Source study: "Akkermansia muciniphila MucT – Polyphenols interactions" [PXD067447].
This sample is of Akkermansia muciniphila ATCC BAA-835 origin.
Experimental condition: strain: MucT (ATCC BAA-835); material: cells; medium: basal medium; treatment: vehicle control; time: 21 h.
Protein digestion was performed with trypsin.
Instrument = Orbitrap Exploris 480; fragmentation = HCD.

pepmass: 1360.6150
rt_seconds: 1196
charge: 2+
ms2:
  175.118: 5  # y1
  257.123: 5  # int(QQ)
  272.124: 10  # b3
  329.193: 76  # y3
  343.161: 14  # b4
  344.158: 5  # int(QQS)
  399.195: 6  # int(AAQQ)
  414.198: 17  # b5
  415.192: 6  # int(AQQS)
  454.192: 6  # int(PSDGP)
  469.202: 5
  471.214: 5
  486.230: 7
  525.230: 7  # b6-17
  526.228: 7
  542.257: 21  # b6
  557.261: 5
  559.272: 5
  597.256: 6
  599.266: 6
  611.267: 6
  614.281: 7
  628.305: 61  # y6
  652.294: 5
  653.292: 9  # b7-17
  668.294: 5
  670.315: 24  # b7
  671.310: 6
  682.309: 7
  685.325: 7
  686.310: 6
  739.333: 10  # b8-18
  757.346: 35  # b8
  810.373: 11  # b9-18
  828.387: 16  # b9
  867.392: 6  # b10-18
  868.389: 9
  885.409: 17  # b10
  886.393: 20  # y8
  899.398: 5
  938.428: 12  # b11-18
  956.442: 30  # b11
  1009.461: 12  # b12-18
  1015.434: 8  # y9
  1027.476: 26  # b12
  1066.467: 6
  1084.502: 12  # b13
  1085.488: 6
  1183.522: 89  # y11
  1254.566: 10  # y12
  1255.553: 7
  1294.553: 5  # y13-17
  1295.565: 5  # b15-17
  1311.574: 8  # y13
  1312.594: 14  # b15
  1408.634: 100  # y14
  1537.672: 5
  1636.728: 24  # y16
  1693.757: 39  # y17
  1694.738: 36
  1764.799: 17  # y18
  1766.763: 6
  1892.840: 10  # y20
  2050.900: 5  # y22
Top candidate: AAEAAQQSAGAAGPMPGAPAEEEPSDGPR
Confidence: very strong
Close rivals: nothing close
Elemental formula: C111H174N34O44S
Calculated monoisotopic mass: 2719.2144 Da
Precursor mass error: +0.4 ppm
Cleavages seen: 20 of 28
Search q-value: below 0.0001
Protein: Chaperone protein DnaK (dnaK, B2UKV6)
Position in protein: 598-626
Organism: Akkermansia muciniphila
Observed mass: 2719.215 Da
Residues the ladder does not order: A1-E3, P14-M15, P19-A20, P24-D26, G27-P28